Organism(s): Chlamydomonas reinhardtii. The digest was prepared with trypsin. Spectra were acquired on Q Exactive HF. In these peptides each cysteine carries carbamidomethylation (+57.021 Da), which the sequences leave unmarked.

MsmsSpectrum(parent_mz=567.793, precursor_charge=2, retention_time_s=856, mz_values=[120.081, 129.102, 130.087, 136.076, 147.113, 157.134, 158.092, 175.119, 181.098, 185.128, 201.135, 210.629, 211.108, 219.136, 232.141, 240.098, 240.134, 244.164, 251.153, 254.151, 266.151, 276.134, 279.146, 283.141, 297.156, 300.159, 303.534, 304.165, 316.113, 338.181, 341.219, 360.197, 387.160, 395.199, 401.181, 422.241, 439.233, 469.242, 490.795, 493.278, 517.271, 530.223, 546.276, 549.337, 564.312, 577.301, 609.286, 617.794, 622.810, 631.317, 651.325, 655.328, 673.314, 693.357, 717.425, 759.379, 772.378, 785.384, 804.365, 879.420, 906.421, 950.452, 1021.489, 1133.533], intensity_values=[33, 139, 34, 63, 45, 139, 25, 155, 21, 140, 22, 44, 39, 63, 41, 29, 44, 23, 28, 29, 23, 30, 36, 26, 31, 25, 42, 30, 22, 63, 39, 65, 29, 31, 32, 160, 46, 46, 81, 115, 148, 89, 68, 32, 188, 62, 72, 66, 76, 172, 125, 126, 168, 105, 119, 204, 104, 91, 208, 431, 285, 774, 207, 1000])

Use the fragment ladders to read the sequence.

In neutral form, the 2+ precursor at m/z 567.793 has a mass of 1133.571 Da.

Beginning at water plus a proton (19.018), read the y ions from the C-terminus:
y1 147.113: +128.095 = K
y3 422.241: +275.128 = a gap consistent with F + Q, or K + M(+15.99)
y4 493.278: +71.037 = A
y5 564.312: +71.034 = A
y6 693.357: +129.045 = E
y? 879.420: +186.063 = a gap consistent with W, or A + D, or E + G
y? 950.452: +71.032 = A
y? 1021.489: +71.037 = A
How far from the last y ion to MH+? 113.09 = L/I

What the steps support is LAA<gap 186.063>EAA<gap 275.128>K; they leave the rest open. L = Leu or Ile.

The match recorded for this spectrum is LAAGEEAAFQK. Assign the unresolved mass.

The gap of 186.063 is GE, calculated 186.064.
The gap of 275.128 is FQ, calculated 275.127.
Total: 1133.572 Da calculated, 1133.571 Da from the precursor.

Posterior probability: 99%
Fragment assignments:
147.113	y1
422.241	y3
493.278	y4
564.312	y5
693.357	y6
879.420	y8
950.452	y9
1021.489	y10
185.128	b2
129.102	y1-H2O
130.087	y1-NH3
338.181	y6-H2O²⁺
157.134	a2
316.113	GEE internal
120.081	F immonium